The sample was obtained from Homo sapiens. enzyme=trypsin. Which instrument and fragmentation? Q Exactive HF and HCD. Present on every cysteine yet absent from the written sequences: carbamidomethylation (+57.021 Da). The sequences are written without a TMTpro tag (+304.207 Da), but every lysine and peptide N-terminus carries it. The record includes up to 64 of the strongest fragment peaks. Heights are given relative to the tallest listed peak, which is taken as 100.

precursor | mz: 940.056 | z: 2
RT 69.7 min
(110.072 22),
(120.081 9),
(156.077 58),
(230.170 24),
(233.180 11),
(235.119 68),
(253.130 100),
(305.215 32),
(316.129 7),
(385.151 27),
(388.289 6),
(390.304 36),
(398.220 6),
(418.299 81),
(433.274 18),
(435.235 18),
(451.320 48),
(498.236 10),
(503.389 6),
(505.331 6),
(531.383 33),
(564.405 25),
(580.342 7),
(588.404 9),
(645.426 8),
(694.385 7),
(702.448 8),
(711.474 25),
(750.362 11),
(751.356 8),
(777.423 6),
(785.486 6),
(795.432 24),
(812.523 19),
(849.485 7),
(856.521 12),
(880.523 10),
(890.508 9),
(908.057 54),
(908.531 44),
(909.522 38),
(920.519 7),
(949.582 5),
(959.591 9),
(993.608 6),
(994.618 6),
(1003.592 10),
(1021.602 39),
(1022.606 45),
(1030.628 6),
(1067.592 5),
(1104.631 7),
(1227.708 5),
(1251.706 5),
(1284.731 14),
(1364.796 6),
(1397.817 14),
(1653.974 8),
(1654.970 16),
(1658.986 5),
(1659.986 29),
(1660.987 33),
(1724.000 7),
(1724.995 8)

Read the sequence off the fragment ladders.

Precursor: m/z 940.056; charge: 2+; neutral mass: 1878.097 Da.

y ions read from the C-terminal end; the starting point is water plus a proton (19.018):
y1 451.320: +432.302 = K(+304.21)
y2 564.405: +113.085 = L/I
y3 711.474: +147.069 = F
y4 812.523: +101.049 = T
y5 959.591: +147.068 = F
y6 1030.628: +71.037 = A
Taking the last y ion from MH+ leaves 848.48 = an unread stretch

b series, N-terminal residue first, counted from a proton (1.007):
b1 418.299: +417.292 = L/I with the terminal +304.21
b2 531.383: +113.084 = L/I
b3 588.404: +57.021 = G
b4 645.426: +57.022 = G
b5 702.448: +57.022 = G
b6 849.485: +147.037 = M(+15.99)
b7 920.519: +71.034 = A
b8 1067.592: +147.073 = F

The peptide that matches is IIGGGM(+15.99)AFTFLK, with a calculated mass of 1878.093 Da. Caveat: nothing in these steps tells L from I.

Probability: 99%
Fragment assignments: F immonium 120.081, intact tag 305.215, a1 390.304, b1 418.299, y1 451.320, a2 503.389, b2 531.383, y2 564.405, b3 588.404, b4 645.426, b5 702.448, y3 711.474, b6-CH4SO 785.486, y4 812.523, b6 849.485, b7-CH4SO 856.521, p-CH4SO 2+ 908.057, b7 920.519, y5 959.591, b8-CH4SO 1003.592, y6 1030.628, b8 1067.592, y9-CH4SO 1227.708, b10-CH4SO 1251.706, y10-CH4SO 1284.731, b11-CH4SO 1364.796, y11-CH4SO 1397.817